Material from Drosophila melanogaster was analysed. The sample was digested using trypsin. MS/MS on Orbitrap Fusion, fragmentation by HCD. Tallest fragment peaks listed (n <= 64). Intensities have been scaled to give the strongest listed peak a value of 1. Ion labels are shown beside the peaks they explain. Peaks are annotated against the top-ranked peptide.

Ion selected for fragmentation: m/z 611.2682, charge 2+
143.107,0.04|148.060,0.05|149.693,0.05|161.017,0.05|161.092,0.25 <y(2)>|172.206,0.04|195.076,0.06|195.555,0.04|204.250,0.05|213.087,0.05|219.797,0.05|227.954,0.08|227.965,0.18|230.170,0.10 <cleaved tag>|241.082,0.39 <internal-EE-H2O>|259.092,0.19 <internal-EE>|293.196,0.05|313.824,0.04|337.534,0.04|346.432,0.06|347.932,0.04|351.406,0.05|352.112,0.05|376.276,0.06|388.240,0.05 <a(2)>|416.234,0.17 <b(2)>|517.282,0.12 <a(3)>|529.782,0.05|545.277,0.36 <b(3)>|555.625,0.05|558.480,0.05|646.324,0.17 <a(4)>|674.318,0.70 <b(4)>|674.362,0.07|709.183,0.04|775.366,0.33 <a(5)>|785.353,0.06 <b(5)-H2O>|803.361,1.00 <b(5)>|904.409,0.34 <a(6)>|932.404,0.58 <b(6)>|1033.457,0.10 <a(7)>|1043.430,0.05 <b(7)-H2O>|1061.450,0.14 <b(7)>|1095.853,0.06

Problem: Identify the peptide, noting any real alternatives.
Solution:
1) [TMT6plex]-GEEEEEEAA [99%]

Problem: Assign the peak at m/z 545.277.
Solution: The annotation at m/z 545.277 is b(3), which stands for the first 3 residues (GEE), charge 1+.

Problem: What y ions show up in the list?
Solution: y2.

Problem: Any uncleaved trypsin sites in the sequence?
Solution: None.